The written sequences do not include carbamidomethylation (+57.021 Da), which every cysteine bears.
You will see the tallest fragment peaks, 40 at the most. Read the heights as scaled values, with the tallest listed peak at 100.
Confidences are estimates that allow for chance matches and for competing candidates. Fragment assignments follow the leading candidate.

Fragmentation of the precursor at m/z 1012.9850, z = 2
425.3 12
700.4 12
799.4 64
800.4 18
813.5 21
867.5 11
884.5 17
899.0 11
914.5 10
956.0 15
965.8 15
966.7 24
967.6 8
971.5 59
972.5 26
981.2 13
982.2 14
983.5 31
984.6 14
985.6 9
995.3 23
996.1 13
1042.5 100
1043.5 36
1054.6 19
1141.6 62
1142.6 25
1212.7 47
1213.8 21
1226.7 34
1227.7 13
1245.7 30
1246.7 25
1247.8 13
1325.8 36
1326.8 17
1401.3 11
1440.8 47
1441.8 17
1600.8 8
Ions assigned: 1042.5 y10, 799.4 y7, 1141.6 y11, 971.5 y9, 1212.7 y12, 1440.8 y14, 1043.5 y10 M+1, 1325.8 y13, 1226.7 b14, 983.5 b11, 972.5 y9 M+1, 1142.6 y11 M+1, 1213.8 y12 M+1, 813.5 b9 or y16++, 1054.6 b12, 800.4 y7 M+1, 1326.8 y13 M+1, 1441.8 y14 M+1, 884.5 b10, 956.0 y19++, 1227.7 b14 M+1, 425.3 y3, 700.4 b8, 899.0 y18++, 867.5 b10-NH3, 914.5 y8, 1600.8 b18
Best candidate: GGNGNGKDLAVAGDSSTVSYR
Certainty: secure
PTMs: none | Formula: C82H133N27O33 | Calculated monoisotopic mass: 2023.9559 Da | Share of listed intensity explained: 79% | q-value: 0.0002 | Source protein: CoA carboxyltransferase N-terminal domain-containing protein (CHLRE_12g484000v5, A0A2K3D1L8) | Position in protein: 360-380 | Taxon: Chlamydomonas reinhardtii | Neutral mass: 2023.955 Da | Residues the ladder does not order: G4-K7, S15-V18, S19-R21

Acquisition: The biological source of the sample is Chlamydomonas reinhardtii. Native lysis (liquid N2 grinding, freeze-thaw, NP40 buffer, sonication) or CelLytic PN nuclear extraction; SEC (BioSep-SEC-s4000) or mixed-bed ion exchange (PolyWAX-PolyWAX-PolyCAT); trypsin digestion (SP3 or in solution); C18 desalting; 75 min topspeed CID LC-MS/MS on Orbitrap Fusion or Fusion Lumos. Recorded for this sample: run type: fraction series; strain: UTEX 2337 (cell wall-less); material: whole cells; extract: nuclear extract (CelLytic PN kit); method: size exclusion fractionation (BioSep-SEC-s4000), Orbitrap Fusion; fraction: 27. The protease used was trypsin. The fragment scans are low resolution (about ±0.5 m/z).